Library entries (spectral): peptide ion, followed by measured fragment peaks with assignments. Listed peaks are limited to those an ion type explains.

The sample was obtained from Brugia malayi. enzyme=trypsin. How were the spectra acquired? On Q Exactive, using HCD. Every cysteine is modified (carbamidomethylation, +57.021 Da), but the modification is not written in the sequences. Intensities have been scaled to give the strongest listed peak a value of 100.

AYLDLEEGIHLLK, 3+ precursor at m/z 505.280
102.055 4 imm(E)
110.071 60 imm(H)
129.102 10 y1-H2O
130.086 8 y1-NH3
136.075 100 imm(Y)
147.112 9 y1
201.123 23 int LD-CO
207.112 43 a2
215.139 6 int LE-CO
223.155 8 int IH-CO
229.118 9 int LD
235.107 12 b2
243.133 5 int LE
251.149 10 int IH
260.196 2 y2
308.171 4 int GIH
358.160 3 int DLE
373.280 3 y3
421.256 4 int GIHL
510.339 4 y4
583.823 7 y10++
640.365 13 y11++
680.441 5 y6
809.486 7 y7
938.525 6 y8
1051.613 3 y9
ID confidence: very high, 99%

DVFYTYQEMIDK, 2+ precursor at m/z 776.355
101.071 8 imm(Q)
102.055 2 imm(E)
104.053 4 imm(M)
120.080 100 imm(F)
129.102 10 y1-H2O
130.086 6 y1-NH3
136.075 56 imm(Y)
147.112 11 y1
187.107 66 a2
215.102 27 b2
237.122 12 int YT-CO
240.096 4 int QE-H2O
247.106 6 int YT-H2O
258.107 9 int QE
261.089 4 int EM
262.139 12 y2
265.117 8 int YT
283.143 19 int FY-CO
292.128 10 int YQ
311.137 5 int FY
362.169 14 b3
375.222 6 y3
389.147 5 int QEM
412.184 4 int FYT
421.170 6 int YQE
506.261 7 y4
522.215 5 int TYQE
608.268 3 b5-H2O
635.301 5 y5
660.297 4 y10-H2O++
746.335 3 y6-NH3
763.362 6 y6
926.426 13 y7
1027.473 23 y8
1190.535 13 y9
1337.608 7 y10
ID confidence: very high, 99%